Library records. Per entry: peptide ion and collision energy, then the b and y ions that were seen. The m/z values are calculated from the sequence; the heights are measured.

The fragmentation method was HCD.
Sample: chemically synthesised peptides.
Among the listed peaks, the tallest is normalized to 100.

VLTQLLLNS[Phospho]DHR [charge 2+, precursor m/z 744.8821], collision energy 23
<pre>
(175.119 15) = y1
(213.160 21) = b2
(312.178 26) = y2
(314.207 11) = b3
(427.205 10) = y3
(442.266 19) = b4
(555.350 46) = b5
(588.282 15) = y9(2+)
(594.203 23) = y4
(638.806 100) = y10(2+)
(668.434 47) = b6
(708.246 43) = y5
(781.518 24) = b7
(821.330 78) = y6
(934.414 78) = y7
(1047.498 40) = y8
(1175.557 7) = y9
(1276.604 14) = y10
</pre>

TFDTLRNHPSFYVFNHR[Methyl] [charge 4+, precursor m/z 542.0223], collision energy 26
<pre>
(189.135 2) = y1
(249.123 3) = b2
(294.156 3) = y4(2+)
(326.194 3) = y2
(394.201 6) = y9(3+)
(440.236 10) = y3
(493.246 2) = b8(2+)
(542.272 100) = y8(2+)
(585.289 1) = b10(2+)
(587.305 13) = y4
(590.799 9) = y9(2+)
(601.313 2) = y14(3+)
(639.655 19) = y15(3+)
(658.823 4) = b11(2+)
(659.328 5) = y10(2+)
(686.373 3) = y5
(688.678 5) = y16(3+)
(740.354 13) = b12(2+)
(789.889 7) = b13(2+)
(848.426 1) = b7
(849.437 3) = y6
(985.485 4) = b8
</pre>

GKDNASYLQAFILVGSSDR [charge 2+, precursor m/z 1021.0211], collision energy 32
<pre>
(175.119 51) = y1
(186.124 23) = b2
(290.146 4) = y2
(301.151 24) = b3
(377.178 9) = y3
(415.194 9) = b4
(464.210 14) = y4
(486.231 20) = b5
(521.231 93) = y5
(573.263 12) = b6
(620.300 47) = y6
(733.384 72) = y7
(736.326 16) = b7
(846.468 48) = y8
(849.410 19) = b8
(977.469 11) = b9
(993.536 69) = y9
(1048.506 8) = b10
(1064.573 88) = y10
(1192.632 100) = y11
(1195.574 6) = b11
(1305.716 100) = y12
(1308.658 9) = b12
(1421.742 8) = b13
(1468.779 57) = y13
(1555.812 79) = y14
(1626.849 23) = y15
(1740.891 13) = y16
(1855.918 11) = y17
(1866.923 2) = b18
</pre>

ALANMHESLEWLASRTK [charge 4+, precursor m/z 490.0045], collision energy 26
<pre>
(185.128 14) = b2
(281.669 3) = y5(2+)
(338.211 5) = y6(2+)
(431.251 8) = y7(2+)
(486.256 3) = y12(3+)
(491.294 10) = y4
(495.772 2) = y8(2+)
(529.936 3) = y13(3+)
(562.331 37) = y5
(567.951 9) = y14(3+)
(591.630 100) = y15(3+)
(595.830 2) = y10(2+)
(629.324 15) = y16(3+)
(660.351 5) = y11(2+)
(675.415 13) = y6
(728.881 9) = y12(2+)
(794.401 5) = y13(2+)
(851.422 2) = y14(2+)
(861.494 5) = y7
(1096.509 2) = b10
</pre>

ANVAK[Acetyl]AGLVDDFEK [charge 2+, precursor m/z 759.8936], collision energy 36
<pre>
(147.113 9) = y1
(186.087 100) = b2
(276.155 8) = y2
(285.156 49) = b3
(356.193 17) = b4
(423.224 24) = y3
(526.298 7) = b5
(538.251 28) = y4
(597.336 1) = b6
(653.278 30) = y5
(752.346 19) = y6
(865.430 8) = y7
(922.452 45) = y8
(993.489 48) = y9
(1163.594 14) = y10
(1234.631 14) = y11
(1333.700 2) = y12
</pre>

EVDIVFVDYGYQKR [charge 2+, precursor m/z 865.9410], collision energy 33
<pre>
(175.119 12) = y1
(229.118 19) = b2
(303.214 3) = y2
(344.145 58) = b3
(431.272 3) = y3
(457.229 30) = b4
(465.227 2) = y7(2+)
(514.762 4) = y8(2+)
(556.298 10) = b5
(588.296 9) = y9(2+)
(594.336 4) = y4
(637.830 6) = y10(2+)
(651.357 16) = y5
(694.372 2) = y11(2+)
(703.366 3) = b6
(751.886 3) = y12(2+)
(814.421 58) = y6
(929.448 47) = y7
(1028.516 43) = y8
(1175.584 100) = y9
(1274.653 51) = y10
(1387.737 5) = y11
(1502.764 9) = y12
</pre>

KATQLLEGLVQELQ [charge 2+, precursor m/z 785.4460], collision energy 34
<pre>
(147.076 100) = y1
(200.139 3) = b2
(260.160 53) = y2
(301.187 3) = b3
(389.203 4) = y3
(421.243 5) = b8(2+)
(429.246 3) = b4
(477.785 8) = b9(2+)
(517.262 4) = y4
(527.319 7) = b10(2+)
(542.330 11) = b5
(591.348 3) = b11(2+)
(655.414 15) = b6
(655.869 13) = b12(2+)
(784.456 15) = b7
(841.478 22) = b8
(954.562 54) = b9
(1053.630 40) = b10
(1181.689 10) = b11
(1310.731 13) = b12
(1423.816 3) = b13
</pre>